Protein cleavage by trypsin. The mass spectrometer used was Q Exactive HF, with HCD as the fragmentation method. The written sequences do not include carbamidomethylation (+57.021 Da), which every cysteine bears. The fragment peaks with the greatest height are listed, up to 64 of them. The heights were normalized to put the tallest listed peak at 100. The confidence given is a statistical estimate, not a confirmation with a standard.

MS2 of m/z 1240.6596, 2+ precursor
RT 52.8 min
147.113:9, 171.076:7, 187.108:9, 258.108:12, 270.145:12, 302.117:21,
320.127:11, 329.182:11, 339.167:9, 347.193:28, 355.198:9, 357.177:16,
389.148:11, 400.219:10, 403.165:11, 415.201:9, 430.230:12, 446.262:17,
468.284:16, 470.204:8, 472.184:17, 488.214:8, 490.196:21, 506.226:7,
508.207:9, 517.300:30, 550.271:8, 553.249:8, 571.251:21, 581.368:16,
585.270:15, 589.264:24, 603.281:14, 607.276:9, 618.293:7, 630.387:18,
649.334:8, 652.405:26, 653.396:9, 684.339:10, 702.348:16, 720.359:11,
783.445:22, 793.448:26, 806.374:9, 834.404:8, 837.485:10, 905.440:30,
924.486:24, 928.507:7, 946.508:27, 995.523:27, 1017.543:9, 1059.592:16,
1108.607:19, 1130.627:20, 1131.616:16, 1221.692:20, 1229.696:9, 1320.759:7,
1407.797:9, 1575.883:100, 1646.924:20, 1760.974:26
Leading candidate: VSTSMTINAPASVLLAMYIAVAEK [99%]
Chemical formula: C110H186N26O34S2 | Calculated monoisotopic mass: 2479.3066 Da | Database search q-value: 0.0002 | Observed mass: 2479.305 Da
Peak annotations: 147.113 is y1; 347.193 is y3; 446.262 is y4; 517.300 is y5; 630.387 is y6; 793.448 is y7; 924.486 is y8; 995.523 is y9; 1108.607 is y10; 1221.692 is y11; 1320.759 is y12; 1407.797 is y13; 1575.883 is y15; 1646.924 is y16; 1760.974 is y17; 187.108 is b2; 506.226 is b5; 607.276 is b6; 720.359 is b7; 834.404 is b8; 905.440 is b9; 329.182 is y3-H2O; 270.145 is b3-H2O; 357.177 is b4-H2O; 488.214 is b5-H2O; 589.264 is b6-H2O; 702.348 is b7-H2O; 302.117 is int. TSM-H2O; 320.127 is int. TSM; 355.198 is int. PASV; 400.219 is int. TINA; 468.284 is int. PASVL; 581.368 is int. PASVLL